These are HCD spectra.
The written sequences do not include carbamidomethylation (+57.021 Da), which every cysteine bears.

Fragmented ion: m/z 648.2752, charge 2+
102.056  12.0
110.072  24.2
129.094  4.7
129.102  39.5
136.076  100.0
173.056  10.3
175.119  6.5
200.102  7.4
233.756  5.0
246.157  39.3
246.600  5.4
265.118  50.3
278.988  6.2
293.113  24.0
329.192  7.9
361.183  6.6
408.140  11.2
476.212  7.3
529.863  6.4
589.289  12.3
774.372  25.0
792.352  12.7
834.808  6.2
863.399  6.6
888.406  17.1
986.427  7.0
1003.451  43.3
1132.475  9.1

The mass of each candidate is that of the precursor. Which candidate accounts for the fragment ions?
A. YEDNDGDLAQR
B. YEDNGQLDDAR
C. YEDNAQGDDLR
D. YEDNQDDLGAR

B, i.e. YEDNGQLDDAR.

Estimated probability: 0.90
Ion assignments:
E immonium: 102.06
Y immonium: 136.08
y(1): 175.12
y(2): 246.16
a(2): 265.12
b(2): 293.11
y(3): 361.18
b(3): 408.14
y(4): 476.21
y(5): 589.29
y(7): 774.37
y(8): 888.41
y(9)-NH3: 986.43
y(9): 1003.45
y(10): 1132.48